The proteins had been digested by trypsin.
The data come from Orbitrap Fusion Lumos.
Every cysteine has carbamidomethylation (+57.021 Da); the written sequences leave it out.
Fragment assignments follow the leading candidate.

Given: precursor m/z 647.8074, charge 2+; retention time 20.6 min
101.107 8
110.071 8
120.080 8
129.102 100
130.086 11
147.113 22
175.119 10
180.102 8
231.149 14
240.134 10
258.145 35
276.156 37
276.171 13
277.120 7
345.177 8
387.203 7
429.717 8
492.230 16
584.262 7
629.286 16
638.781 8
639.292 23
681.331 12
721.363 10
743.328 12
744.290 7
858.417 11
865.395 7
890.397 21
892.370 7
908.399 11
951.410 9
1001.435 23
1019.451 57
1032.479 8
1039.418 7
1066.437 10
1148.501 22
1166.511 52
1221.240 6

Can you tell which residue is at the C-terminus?
It is lysine (K).

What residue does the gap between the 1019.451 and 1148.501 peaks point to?
Peak-to-peak difference 129.050; matches glutamate (E), residue mass 129.043.

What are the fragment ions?
* 147.113 = y1
* 276.156 = y2
* 492.230 = y4
* 629.286 = y5
* 743.328 = y6
* 890.397 = y7
* 1166.511 = y9
* 276.171 = b2
* 1019.451 = b8
* 1148.501 = b9
* 129.102 = y1-H2O
* 130.086 = y1-NH3
* 258.145 = y2-H2O
* 387.203 = b3-H2O
* 1001.435 = b8-H2O
* 101.107 = a1
* 639.292 = p-NH3^2+
* 277.120 = internal FE
* 110.071 = imm(H)
* 120.080 = imm(F)

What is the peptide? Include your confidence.
KFEFNHTDEK (prob. 0.99)

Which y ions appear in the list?
y1, y2, y4, y5, y6, y7 and y9.

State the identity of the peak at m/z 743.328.
The peak at m/z 743.328 comes from y6, that is, the last 6 residues (NHTDEK), charge 1+.

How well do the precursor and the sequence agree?
m/z (calc) = 647.8068; error = +1.0 ppm.

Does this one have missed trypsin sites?
Yes: after K1 (1 in all).